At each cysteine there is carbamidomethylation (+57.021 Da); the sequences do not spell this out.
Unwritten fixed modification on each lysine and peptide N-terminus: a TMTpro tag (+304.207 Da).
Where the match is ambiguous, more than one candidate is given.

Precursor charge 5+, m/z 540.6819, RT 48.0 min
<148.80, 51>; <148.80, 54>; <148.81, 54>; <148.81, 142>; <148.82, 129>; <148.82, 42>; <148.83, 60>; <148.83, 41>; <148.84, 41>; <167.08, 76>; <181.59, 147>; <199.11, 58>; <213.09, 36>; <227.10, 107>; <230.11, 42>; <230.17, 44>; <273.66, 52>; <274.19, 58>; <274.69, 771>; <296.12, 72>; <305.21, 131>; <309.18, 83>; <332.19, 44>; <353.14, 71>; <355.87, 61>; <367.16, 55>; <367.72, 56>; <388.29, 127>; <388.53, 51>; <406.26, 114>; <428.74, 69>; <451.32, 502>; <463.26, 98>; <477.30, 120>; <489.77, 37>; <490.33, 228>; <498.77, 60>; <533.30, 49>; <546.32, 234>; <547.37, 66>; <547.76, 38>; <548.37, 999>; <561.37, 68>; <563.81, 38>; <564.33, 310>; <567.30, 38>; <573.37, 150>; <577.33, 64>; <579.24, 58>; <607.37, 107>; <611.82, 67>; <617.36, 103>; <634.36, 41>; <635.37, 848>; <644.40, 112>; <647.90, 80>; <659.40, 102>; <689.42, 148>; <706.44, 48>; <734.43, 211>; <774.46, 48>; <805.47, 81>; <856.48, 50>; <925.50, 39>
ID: TASAVAGKT[Phospho]PDAS[Phospho]PEPK
Match confidence: confident, 99%
Other candidates: nothing close
Chemical formula: C93[13C]21H192N22[15N]6O41P2
Species: Mus musculus
Peak assignments: [(199.11, "PE-CO internal"), (213.09, "PD internal"), (227.10, "PE internal"), (230.11, "ASA internal"), (274.69, "y2++"), (305.21, "tag ion"), (406.26, "b1"), (451.32, "y1"), (477.30, "b2"), (490.33, "GK internal"), (546.32, "b3-H2O"), (548.37, "y2"), (561.37, "AGK internal"), (563.81, "y8-H3PO4++"), (564.33, "b3"), (607.37, "a4"), (617.36, "b4-H2O"), (635.37, "b4"), (647.90, "b8++"), (659.40, "y3-H2O"), (689.42, "b9-H3PO4++"), (706.44, "a5"), (734.43, "b5"), (774.46, "y4"), (805.47, "b6")]

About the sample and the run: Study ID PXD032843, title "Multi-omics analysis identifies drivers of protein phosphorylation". Sample: Mus musculus. Conditions of this sample: strain: Collaborative Cross strains (mixed in multiplex); material: heart; treatment: fasted 6 hours; extract: Fe-NTA phosphopeptide enrichment; multiplexed samples: male and female mice of 58 Collaborative Cross strains plus pooled reference. Proteolysis: trypsin. The fragments were produced by HCD.